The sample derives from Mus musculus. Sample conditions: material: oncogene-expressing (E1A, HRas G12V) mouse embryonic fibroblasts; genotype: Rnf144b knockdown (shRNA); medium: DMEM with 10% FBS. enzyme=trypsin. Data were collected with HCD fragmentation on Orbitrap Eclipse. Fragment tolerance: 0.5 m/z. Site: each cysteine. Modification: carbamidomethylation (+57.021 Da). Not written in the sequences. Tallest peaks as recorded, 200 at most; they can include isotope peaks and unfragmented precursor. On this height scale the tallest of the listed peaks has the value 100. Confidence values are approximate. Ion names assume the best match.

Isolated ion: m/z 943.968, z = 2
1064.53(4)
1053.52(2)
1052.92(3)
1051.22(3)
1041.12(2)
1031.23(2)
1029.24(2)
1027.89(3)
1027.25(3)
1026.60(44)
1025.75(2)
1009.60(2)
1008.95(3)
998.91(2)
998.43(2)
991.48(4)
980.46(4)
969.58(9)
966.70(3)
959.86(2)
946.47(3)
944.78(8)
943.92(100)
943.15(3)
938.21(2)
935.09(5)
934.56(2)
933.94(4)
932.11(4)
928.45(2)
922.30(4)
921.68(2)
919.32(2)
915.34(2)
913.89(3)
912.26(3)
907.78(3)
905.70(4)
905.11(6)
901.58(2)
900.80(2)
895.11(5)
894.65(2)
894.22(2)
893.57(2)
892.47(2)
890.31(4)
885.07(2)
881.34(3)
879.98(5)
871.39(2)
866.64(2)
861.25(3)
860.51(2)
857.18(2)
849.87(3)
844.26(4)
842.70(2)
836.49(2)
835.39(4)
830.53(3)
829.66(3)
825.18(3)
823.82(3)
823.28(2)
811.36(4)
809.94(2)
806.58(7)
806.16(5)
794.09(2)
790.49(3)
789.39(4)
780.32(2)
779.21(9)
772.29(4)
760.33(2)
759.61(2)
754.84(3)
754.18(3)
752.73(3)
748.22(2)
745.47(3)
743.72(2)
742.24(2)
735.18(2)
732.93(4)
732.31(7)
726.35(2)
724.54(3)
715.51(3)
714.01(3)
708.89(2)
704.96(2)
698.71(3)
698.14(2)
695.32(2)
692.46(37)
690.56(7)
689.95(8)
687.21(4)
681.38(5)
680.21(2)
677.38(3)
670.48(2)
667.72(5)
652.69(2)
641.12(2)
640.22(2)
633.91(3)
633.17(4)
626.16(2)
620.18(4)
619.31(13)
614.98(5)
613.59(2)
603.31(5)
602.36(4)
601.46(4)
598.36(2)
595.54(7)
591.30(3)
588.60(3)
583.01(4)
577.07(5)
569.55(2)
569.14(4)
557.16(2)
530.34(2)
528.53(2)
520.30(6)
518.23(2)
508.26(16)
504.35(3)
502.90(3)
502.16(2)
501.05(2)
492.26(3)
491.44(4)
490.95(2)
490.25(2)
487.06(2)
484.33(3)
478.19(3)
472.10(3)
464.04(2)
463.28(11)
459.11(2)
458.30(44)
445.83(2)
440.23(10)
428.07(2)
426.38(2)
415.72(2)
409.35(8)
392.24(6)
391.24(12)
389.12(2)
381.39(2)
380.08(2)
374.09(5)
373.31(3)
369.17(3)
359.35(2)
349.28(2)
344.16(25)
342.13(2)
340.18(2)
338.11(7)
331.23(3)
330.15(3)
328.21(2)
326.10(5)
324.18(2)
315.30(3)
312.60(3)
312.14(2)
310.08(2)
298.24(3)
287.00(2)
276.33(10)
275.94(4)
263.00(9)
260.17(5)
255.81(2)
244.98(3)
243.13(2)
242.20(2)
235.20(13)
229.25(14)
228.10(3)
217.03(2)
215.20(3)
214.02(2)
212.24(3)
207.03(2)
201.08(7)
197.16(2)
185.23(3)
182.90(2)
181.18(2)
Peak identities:
- y2 +IK, 260.17
- y4 +PT, 458.30
- y5 +H, 595.54
- y6 +P, 692.46
- y7 +N, 806.58
- y8 +Y, 969.58
- y9 +G, 1026.60
- b2 +VE, 229.25
- b3 +D, 344.16
- b5 +FQ, 619.31
- b6 +I, 732.31
- b3-H2O, 326.10
- b5-NH3, 602.36
- b9-NH3, 1064.53
- a2, 201.08
- a4, 463.28
- a5, 591.30
- precursor-H2O^2, 935.09
- y4 iso1, 459.11
- b5 iso1, 620.18
Sequence: VEDFQIEGYNPHPTIK
Confidence: 99%
PTMs: none
Molecular formula: C86H127N21O27
Theoretical neutral mass: 1885.9210 Da
Intensity explained: 27%
Backbone bonds with an ion: 11 of 15
Protein's organism: Mus musculus
Precursor neutral mass: 1885.921 Da